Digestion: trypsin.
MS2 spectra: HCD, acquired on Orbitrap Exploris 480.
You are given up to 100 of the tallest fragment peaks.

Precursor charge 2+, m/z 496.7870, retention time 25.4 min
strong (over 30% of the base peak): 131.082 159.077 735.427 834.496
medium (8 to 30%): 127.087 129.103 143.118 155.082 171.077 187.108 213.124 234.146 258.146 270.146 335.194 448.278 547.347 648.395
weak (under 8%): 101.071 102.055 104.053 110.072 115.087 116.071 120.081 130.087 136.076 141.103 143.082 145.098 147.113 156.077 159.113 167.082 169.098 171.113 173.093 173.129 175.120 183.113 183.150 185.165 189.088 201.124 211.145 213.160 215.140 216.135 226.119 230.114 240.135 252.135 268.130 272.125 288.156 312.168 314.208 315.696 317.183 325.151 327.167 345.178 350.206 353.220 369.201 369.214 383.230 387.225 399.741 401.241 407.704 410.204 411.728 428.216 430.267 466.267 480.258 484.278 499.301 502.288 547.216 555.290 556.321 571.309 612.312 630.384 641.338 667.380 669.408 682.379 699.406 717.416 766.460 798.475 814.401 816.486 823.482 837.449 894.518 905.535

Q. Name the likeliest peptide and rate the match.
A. SAVSTVLTSK
Match confidence: 0.99
Alternative assignments: none

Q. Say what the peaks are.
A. 129.103 [y(1)-H2O]; 130.087 [y(1)-NH3]; 131.082 [a(2)]; 143.118 [AV-CO internal]; 147.113 [y(1)]; 159.077 [b(2)]; 159.113 [VS-CO internal]; 169.098 [VS-H2O internal]; 171.077 [ST-H2O internal]; 171.113 [AV internal]; 173.129 [TV-CO internal]; 183.113 [TV-H2O internal]; 185.165 [VL-CO internal]; 187.108 [VS internal]; 189.088 [ST internal]; 201.124 [TV internal]; 213.160 [VL internal]; 215.140 [LT internal]; 216.135 [y(2)-H2O]; 234.146 [y(2)]; 240.135 [b(3)-H2O]; 258.146 [b(3)]; 270.146 [VST-H2O internal]; 288.156 [VST internal]; 314.208 [TVL internal]; 315.696 [y(6)-H2O++]; 317.183 [y(3)-H2O]; 327.167 [b(4)-H2O]; 335.194 [y(3)]; 345.178 [b(4)]; 387.225 [VSTV internal]; 401.241 [STVL internal]; 428.216 [b(5)-H2O]; 430.267 [y(4)-H2O]; 448.278 [y(4)]; 547.347 [y(5)]; 630.384 [y(6)-H2O]; 648.395 [y(6)]; 717.416 [y(7)-H2O]; 735.427 [y(7)]; 816.486 [y(8)-H2O]; 834.496 [y(8)]; 905.535 [y(9)]

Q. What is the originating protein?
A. Hemoglobin subunit alpha (HBA, P18975, Panthera leo), residues 131 to 140 (shared; other genes: 3).

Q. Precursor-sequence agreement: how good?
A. Using the theoretical m/z of 496.7848, one obtains an error of +4.5 ppm.